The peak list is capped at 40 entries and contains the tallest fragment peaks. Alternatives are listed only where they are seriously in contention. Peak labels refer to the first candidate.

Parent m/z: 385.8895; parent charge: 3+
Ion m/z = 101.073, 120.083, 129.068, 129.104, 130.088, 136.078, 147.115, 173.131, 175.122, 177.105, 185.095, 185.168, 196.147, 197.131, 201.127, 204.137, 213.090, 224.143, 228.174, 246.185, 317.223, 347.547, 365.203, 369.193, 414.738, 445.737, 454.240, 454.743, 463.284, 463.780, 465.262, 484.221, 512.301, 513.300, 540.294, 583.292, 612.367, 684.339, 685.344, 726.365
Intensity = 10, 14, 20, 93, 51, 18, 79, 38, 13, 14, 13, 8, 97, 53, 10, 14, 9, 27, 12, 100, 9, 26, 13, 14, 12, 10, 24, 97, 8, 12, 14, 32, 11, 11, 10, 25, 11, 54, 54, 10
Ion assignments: y1 +K 147.115; y2 +G 204.137; y3 +L 317.223; b2 +DP 213.090; y1-NH3 130.088; y8-H2O++ 463.284; y9-NH3++ 512.301; a2 185.095
Peptide: DPQKLEQLGK
Probability: 90%
Molecular formula: C50H86N14O17
Theoretical neutral mass: 1154.6295 Da
Bonds covered: 4 of 9
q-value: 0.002
From protein: Gfo/Idh/MocA family oxidoreductase (CNY62_00460, A0A1D2KSX1)
Position in protein: 36-45
Species: Brochothrix thermosphacta
Observed mass: 1154.647 Da

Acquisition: Recorded for this sample: material: bacterial cells; medium: meat simulation medium; time: exponential growth phase. The peptides result from digestion with trypsin. Spectra from Q Exactive HF-X, fragmentation method HCD.